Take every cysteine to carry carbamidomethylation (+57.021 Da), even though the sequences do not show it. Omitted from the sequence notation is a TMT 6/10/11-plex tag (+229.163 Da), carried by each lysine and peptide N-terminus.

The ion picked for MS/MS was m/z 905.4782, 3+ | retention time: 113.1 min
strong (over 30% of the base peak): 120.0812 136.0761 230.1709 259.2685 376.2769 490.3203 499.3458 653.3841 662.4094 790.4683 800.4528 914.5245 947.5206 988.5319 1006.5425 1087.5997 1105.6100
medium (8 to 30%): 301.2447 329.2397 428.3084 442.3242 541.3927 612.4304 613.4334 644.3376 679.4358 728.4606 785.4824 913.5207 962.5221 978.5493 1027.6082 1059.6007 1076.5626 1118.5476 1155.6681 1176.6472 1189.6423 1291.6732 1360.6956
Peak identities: y1 376.2769 | y2 490.3203 | y3 653.3841 | y4 800.4528 | y5 947.5206 | y6 1076.5626 | y7 1189.6423 | b1 329.2397 | b2 442.3242 | b3 499.3458 | b4 662.4094 | b5 790.4683 | b7 1006.5425 | b8 1105.6100 | b9 1176.6472 | b10 1291.6732 | b7-H2O 988.5319 | b8-H2O 1087.5997 | b11-H2O 1360.6956 | a1 301.2447 | a7 978.5493 | imm. F 120.0812 | imm. Y 136.0761 | intact tag 230.1709
Peptide call: VIGYQDTVADSFIEFFYNK
Posterior probability: 99%
Other contenders: nothing close
Chemical formula: C123[13C]8H190N24[15N]2O36
Monoisotopic mass: 2713.4045 Da
Precursor mass error: +3.0 ppm
Intensity explained: 72%
Backbone bonds with an ion: 16 of 18
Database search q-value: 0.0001

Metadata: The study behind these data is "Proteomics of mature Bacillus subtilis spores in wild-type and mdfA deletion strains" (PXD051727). Source species: Bacillus subtilis PY79. Cleaved with trypsin. Note that the instrument was Orbitrap Fusion.